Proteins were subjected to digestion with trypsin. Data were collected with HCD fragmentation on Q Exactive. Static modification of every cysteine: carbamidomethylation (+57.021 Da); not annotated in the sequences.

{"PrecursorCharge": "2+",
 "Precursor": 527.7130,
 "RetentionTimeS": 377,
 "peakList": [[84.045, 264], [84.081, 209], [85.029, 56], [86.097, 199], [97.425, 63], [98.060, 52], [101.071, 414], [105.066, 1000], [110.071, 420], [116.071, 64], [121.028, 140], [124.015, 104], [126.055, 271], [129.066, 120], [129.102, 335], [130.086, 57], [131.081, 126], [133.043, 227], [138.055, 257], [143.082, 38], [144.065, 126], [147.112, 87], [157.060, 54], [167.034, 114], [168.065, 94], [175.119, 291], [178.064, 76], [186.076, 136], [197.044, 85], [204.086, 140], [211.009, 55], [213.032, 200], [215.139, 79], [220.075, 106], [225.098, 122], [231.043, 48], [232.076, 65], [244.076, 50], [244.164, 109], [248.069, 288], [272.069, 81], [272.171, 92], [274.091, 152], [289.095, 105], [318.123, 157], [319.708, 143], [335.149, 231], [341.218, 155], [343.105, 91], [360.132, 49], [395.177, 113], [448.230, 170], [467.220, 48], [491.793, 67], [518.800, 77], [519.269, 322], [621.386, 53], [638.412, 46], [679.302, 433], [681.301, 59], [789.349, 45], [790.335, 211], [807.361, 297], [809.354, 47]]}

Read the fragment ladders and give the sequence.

The precursor sits at m/z 527.7130 with charge 2+, so the neutral mass is 1053.411 Da.

y series from the C-terminal end, starting value H2O + H+ (19.018):
y1 175.119: +156.101 = R
y2 335.149: +160.030 = C(+57.02)
y3 448.230: +113.081 = L/I
y4 519.269: +71.039 = A
y5 679.302: +160.033 = C(+57.02)
y6 807.361: +128.059 = Q
How far from the last y ion to MH+? 247.06 = a gap (could be C(+57.02) + S, in either order)

So far the sequence reads <gap 247.06>QCALCR, with masses in place of the unread parts. Each L may be isoleucine.

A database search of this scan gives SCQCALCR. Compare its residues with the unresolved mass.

Gap 247.06 -> SC(cam) (247.063)
Whole peptide: calculated 1053.415 Da, measured 1053.411.

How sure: 99%
What each peak is:
84.045 → imm Q-NH3
86.097 → imm L/I
101.071 → imm Q
133.043 → imm C(cam)
175.119 → y1
220.075 → a2
248.069 → b2
318.123 → y2-NH3
335.149 → y2
360.132 → internal-QCA
448.230 → y3
519.269 → y4
679.302 → y5
790.335 → y6-NH3
807.361 → y6